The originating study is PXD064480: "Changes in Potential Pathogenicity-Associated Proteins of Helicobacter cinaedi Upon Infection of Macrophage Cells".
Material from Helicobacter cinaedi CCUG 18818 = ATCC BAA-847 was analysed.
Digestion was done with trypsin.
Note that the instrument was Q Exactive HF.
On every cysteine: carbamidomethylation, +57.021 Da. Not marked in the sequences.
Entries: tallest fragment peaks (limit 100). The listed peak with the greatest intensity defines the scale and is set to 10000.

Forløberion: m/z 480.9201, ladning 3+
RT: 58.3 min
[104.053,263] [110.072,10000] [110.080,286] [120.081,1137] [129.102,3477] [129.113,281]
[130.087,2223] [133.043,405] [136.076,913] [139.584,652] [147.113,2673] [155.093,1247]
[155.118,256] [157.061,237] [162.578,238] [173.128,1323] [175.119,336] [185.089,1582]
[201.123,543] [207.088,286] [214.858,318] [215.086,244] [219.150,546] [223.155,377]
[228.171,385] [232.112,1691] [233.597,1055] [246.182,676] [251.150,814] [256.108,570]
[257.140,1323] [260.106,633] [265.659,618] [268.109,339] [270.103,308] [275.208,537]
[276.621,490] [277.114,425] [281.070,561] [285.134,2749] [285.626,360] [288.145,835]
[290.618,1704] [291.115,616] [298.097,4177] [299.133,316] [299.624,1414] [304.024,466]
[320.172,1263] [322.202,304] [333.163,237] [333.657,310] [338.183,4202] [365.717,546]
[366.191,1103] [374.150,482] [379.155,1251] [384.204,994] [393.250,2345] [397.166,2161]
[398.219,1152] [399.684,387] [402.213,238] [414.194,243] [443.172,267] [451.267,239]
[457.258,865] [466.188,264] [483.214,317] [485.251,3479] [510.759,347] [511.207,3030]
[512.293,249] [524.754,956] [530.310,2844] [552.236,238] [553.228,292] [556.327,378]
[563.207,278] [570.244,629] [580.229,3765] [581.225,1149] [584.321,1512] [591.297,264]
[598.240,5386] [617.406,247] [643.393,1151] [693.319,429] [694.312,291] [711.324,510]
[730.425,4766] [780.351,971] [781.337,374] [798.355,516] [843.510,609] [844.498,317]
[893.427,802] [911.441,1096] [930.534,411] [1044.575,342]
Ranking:
#1 HCVNSLSLHFVK [99%]
Elemental formula: C64H101N19O17S; Precursor mass error: +2.9 ppm; Share of listed intensity explained: 80%; Bonds covered: 10 of 11; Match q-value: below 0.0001; Observed mass: 1439.738 Da; Residues whose order the peaks leave open: H1-C2
Fragment ions:
110.072 → imm. H
598.240 → b5
730.425 → y6
338.183 → internal-SLH
298.097 → b2
580.229 → b5-18
485.251 → internal-SLHF
129.102 → y1-18
511.207 → b4
530.310 → y4
285.134 → internal-HF
147.113 → y1
393.250 → y3
130.087 → y1-17
397.166 → b3
290.618 → b5-18(2+)
232.112 → internal-CV-28
299.624 → b5(2+)
173.128 → internal-SL-28
257.140 → internal-HF-28
320.172 → internal-SLH-18
379.155 → b3-18
398.219 → internal-LHF
643.393 → y5
120.081 → imm. F
911.441 → b8
384.204 → internal-HFV
780.351 → b7-18
524.754 → b9(2+)
457.258 → y8-17(2+)
251.150 → internal-LH
893.427 → b8-18
246.182 → y2
260.106 → internal-CV
570.244 → a5
265.659 → y4(2+)
843.510 → y7
256.108 → b4(2+)
365.717 → y6(2+)
201.123 → internal-SL
798.355 → b7
711.324 → b6
374.150 → internal-CVN
693.319 → b6-18
930.534 → y8
133.043 → imm. C(cam)
399.684 → b7(2+)
228.171 → y2-18
223.155 → internal-LH-28
781.337 → b7-17
1044.575 → y9
483.214 → a4
270.103 → a2
322.202 → y5(2+)
451.267 → internal-LSLH